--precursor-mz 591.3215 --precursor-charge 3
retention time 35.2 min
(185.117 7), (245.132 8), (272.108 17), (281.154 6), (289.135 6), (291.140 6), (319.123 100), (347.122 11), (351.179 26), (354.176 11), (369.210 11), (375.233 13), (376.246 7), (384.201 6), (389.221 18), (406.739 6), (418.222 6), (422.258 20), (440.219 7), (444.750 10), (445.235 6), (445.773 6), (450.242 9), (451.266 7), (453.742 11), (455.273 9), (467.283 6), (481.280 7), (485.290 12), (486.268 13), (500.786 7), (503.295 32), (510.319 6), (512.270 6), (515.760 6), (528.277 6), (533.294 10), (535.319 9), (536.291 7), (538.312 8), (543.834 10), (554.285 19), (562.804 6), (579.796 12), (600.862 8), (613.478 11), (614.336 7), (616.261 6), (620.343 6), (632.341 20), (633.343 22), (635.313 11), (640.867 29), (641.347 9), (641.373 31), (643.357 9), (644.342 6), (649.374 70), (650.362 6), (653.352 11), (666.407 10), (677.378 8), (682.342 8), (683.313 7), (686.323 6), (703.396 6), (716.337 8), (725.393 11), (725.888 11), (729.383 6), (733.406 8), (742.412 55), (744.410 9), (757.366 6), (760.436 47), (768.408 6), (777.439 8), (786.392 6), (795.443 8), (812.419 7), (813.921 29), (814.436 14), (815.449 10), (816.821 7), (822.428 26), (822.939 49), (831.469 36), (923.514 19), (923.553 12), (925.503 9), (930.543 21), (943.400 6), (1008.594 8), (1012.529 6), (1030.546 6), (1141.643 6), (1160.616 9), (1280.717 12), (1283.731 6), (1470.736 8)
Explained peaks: y3 +ISR 375.233, y4 +Q 503.295, y5 +E 632.341, y6 +K 760.436, y7 +A 831.469, y8 +V 930.543, y11++ +PNR 649.374, y12++ +W 742.412, y13++ +C(cam) 822.428, b2 +KC(cam) 289.135, b8 1012.529, y4-H2O 485.290, y4-NH3 486.268, y5-H2O 614.336, y7-NH3 814.436, y9-NH3++ 535.319, y11-NH3 1280.717, y11-NH3++ 640.867, y12-H2O++ 733.406, y13-NH3++ 813.921, b2-NH3 272.108, int(PNRVA) 538.312, int(WPNR) 554.285, int(PNRVAK) 666.407, y11-NH3++ isotope 641.373
Peptide: KC(cam)WPNRVAKEQISR
ID confidence: secure, 99%
Next best: none close
Modified residues: carbamidomethylation on C2 | Chemical formula: C76H126N26O21S | Matched intensity: 41% | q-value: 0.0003 | Protein's organism: Homo sapiens | Precursor neutral mass: 1770.943 Da | Order not shown by the fragments: P4-R6, I12-R14

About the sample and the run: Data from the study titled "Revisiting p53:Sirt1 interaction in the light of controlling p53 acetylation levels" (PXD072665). The material is from Homo sapiens. Recombinant proteins cross-linked with DSBU (50-fold excess, 4 °C, 60 min) or incubated with NAD+; digested with trypsin/AspN or ArgC; nano-LC C18 120 min gradient; timsTOF Pro DDA-PASEF. The sample: material: recombinant Sirt1; treatment: DSBU cross-linking; extract: AspN and trypsin digest. Proteins were subjected to digestion with trypsin.